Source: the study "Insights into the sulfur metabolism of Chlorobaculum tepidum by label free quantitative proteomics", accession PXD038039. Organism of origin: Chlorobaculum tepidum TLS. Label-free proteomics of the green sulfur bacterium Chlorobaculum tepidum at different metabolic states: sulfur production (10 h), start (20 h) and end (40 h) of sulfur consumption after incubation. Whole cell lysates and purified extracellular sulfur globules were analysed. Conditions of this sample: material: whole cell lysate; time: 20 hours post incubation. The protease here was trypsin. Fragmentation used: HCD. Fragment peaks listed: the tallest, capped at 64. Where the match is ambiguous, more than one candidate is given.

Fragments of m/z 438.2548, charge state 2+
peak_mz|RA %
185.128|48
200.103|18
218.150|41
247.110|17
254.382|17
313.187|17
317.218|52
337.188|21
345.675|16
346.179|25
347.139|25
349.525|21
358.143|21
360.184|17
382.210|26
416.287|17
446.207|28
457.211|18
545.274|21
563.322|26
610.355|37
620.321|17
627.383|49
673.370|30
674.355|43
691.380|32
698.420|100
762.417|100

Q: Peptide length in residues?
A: A total of 8 residues.

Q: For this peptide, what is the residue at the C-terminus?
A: Lysine, K.

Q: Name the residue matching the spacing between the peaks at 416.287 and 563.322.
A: The observed gap, 147.035, agrees with the residue mass of methionine (M) with oxidation, 147.035.

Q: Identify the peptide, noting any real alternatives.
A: IAQM[Oxidation]VVAK, 0.99

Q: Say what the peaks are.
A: 185.128 = b2 | 200.103 = internal AQ | 218.150 = y2 | 247.110 = internal M[Oxidation]V | 313.187 = b3 | 317.218 = y3 | 346.179 = internal M[Oxidation]VV | 347.139 = internal AQM[Oxidation] | 416.287 = y4 | 446.207 = internal AQM[Oxidation]V | 563.322 = y5 | 627.383 = y6-CH4SO | 674.355 = y6-NH3 | 691.380 = y6 | 698.420 = y7-CH4SO | 762.417 = y7

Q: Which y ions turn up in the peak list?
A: y2, y3, y4, y5, y6 and y7.

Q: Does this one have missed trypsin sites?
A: None present.

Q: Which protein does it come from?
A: Deoxyuridine 5'-triphosphate nucleotidohydrolase (dut, O68992), residues 111 to 118.